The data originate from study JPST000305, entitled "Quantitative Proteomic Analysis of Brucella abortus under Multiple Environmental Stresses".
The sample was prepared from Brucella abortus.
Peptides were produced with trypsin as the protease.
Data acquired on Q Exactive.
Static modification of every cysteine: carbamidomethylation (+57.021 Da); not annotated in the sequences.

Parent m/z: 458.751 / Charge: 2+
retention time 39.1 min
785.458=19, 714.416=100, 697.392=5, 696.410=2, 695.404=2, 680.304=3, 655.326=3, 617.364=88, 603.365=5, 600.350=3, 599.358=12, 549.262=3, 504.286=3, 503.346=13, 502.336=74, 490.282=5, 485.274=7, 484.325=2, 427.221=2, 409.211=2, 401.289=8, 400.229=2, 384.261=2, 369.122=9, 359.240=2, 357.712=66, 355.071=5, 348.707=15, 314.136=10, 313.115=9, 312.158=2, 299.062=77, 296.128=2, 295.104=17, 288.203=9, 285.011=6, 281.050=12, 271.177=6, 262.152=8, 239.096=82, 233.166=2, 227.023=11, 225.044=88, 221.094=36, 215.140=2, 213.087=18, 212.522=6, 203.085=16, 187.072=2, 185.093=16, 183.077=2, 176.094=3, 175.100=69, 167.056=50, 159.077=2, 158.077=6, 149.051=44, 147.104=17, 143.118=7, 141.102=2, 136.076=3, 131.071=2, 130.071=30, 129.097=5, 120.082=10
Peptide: MAPDTILR [confident, 99%]
Chemical formula: C39H69N11O12S
Monoisotopic mass: 915.4848 Da
Share of listed intensity explained: 38%
Bonds covered: 6 of 7
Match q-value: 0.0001
Protein: DUF4164 domain-containing protein (BruAb1_1710, Q57BF5)
Location: 1-8
Neutral mass: 915.487 Da
Stretches of unproven order: L7-R8
Assigned peaks: 288.203 -> y2+, 401.289 -> y3+, 502.336 -> y4+, 617.364 -> y5+, 714.416 -> y6+, 357.712 -> y6++, 785.458 -> y7+, 203.085 -> b2+, 271.177 -> y2-NH3+, 384.261 -> y3-NH3+, 484.325 -> y4-H2O+, 599.358 -> y5-H2O+, 696.410 -> y6-H2O+, 697.392 -> y6-NH3+, 348.707 -> y6-H2O++, 314.136 -> int(PDT), 427.221 -> int(PDTI)